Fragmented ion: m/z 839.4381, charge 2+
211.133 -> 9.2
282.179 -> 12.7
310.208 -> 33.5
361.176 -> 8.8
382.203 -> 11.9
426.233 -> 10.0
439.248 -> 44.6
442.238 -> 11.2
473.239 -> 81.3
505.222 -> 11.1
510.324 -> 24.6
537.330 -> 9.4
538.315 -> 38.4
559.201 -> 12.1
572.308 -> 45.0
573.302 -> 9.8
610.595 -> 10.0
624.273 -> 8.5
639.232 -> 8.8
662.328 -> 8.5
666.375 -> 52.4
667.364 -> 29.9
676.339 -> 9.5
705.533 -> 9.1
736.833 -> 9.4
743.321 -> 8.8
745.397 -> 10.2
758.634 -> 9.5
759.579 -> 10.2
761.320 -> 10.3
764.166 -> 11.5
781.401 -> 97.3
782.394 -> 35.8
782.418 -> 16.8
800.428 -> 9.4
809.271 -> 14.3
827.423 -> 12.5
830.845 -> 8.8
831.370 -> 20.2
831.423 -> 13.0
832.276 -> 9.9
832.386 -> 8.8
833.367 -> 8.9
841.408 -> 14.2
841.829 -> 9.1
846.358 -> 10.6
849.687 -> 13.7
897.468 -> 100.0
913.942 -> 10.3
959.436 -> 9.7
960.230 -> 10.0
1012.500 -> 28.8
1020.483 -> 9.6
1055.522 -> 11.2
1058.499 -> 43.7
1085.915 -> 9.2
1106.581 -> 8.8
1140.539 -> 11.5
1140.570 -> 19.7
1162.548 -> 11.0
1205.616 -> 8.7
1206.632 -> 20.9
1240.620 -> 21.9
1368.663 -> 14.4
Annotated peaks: 473.239 -> y5, 572.308 -> y6 +V, 800.428 -> y8 +VE, 897.468 -> y9 +P, 1012.500 -> y10 +D, 1140.570 -> y11 +Q, 1368.663 -> y13 +EV, 310.208 -> b3 +PLV, 439.248 -> b4 +E, 538.315 -> b5 +V, 666.375 -> b6 +Q, 781.401 -> b7 +D, 1106.581 -> b10 +PVE, 1205.616 -> b11 +V, 782.418 -> y8-H2O, 676.339 -> y13-NH3^2, 782.394 -> y15-NH3^2, 510.324 -> a5
Possible peptides: {"PLVEVQDPVEVPSGGR": "99%"}
Modifications: none | Formula: C73H120N20O25 | Precursor mass error: -7.0 ppm | Explained intensity: 54% | Cleavages seen: 8 of 15 | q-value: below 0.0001 | Precursor neutral mass: 1676.862 Da | Residues whose order the peaks leave open: P1-V3, V9-E10, P12-R16

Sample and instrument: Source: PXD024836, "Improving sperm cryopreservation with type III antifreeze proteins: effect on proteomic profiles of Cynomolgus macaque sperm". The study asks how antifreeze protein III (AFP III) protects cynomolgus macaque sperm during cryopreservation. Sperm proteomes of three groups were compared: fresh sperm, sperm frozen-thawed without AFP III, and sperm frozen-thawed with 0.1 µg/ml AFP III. The sample: organism: Macaca fascicularis; material: sperm. The protein sample was treated with trypsin for digestion. Note that the instrument was timsTOF Pro.